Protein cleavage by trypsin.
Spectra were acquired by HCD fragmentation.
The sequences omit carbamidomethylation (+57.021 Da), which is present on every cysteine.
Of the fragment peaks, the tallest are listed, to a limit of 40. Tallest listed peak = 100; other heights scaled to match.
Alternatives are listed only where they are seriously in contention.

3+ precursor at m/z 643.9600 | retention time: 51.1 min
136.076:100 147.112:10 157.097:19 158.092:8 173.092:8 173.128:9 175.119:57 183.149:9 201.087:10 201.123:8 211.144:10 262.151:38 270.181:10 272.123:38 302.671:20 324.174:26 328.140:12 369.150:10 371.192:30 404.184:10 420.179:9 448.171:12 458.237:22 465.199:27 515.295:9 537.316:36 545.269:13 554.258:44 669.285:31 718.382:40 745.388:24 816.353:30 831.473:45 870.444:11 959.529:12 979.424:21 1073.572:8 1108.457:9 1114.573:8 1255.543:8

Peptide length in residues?
Length: 14 residues.

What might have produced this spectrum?
1. [Carbamyl]-HFHPLFEYFDYESR	0.99

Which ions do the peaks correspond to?
136.076 immonium Y | 158.092 y1-NH3 | 175.119 y1 | 183.149 int. PL-CO | 211.144 int. PL | 262.151 y2 | 328.140 b2 | 465.199 b3 | 554.258 y4 | 669.285 y5 | 816.353 y6 | 979.424 y7 | 1108.457 y8